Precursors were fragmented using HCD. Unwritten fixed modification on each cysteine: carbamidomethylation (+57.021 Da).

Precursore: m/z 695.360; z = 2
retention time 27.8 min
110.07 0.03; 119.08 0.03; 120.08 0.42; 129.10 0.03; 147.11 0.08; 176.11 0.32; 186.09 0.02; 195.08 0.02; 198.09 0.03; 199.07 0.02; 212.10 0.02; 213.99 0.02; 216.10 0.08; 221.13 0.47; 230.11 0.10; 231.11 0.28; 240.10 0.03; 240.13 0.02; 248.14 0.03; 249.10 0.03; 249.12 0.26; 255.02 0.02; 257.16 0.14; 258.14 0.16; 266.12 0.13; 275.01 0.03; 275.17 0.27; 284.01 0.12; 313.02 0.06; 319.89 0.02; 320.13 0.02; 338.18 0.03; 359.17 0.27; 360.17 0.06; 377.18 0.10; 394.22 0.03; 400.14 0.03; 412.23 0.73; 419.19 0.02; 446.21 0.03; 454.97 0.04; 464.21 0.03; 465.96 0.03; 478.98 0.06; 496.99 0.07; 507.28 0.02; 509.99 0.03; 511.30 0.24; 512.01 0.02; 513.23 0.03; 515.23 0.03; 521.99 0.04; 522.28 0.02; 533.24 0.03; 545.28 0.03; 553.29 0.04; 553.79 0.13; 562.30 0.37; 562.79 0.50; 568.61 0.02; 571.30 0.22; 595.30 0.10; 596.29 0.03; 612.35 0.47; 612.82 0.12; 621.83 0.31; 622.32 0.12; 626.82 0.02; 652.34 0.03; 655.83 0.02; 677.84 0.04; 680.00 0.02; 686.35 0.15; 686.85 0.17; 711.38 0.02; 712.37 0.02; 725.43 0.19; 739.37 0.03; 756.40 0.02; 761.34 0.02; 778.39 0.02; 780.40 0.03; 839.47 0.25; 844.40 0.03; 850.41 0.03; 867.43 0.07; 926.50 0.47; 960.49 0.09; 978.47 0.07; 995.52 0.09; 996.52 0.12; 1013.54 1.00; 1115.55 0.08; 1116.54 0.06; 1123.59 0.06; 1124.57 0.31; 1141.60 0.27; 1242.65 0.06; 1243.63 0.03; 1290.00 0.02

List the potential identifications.
FTQSSNLTVHQK 0.99

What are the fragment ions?
110.07 H immonium, 120.08 F immonium, 129.10 y1-18, 147.11 y1, 198.09 QS-18 internal, 212.10 TQ-18 internal, 216.10 QS internal, 221.13 a2, 230.11 TQ internal, 231.11 b2-18, 249.12 b2, 257.16 y2-18, 258.14 y2-17, 266.12 HQ internal, 275.17 y2, 338.18 TVH internal, 359.17 b3-18, 377.18 b3, 394.22 y3-18, 412.23 y3, 446.21 b4-18, 464.21 b4, 511.30 y4, 533.24 b5-18, 562.30 y10-18(2+), 562.79 y10-17(2+), 571.30 y10(2+), 612.35 y5, 612.82 y11-18(2+), 621.83 y11(2+), 686.35 precursor-18(2+), 686.85 precursor-17(2+), 725.43 y6, 761.34 b7-17, 839.47 y7, 926.50 y8, 960.49 b9-18, 995.52 y9-18, 996.52 y9-17, 1013.54 y9, 1115.55 b10, 1123.59 y10-18, 1124.57 y10-17, 1141.60 y10, 1242.65 y11

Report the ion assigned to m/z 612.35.
The annotation at m/z 612.35 is y5, which stands for the last 5 residues (TVHQK), charge 1+.

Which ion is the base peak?
The ion y9 gives the peak at m/z 1013.54; it corresponds to the last 9 residues (SSNLTVHQK), charge 1+.

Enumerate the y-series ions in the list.
y1, y2, y3, y4, y5, y6, y7, y8, y9, y10 and y11.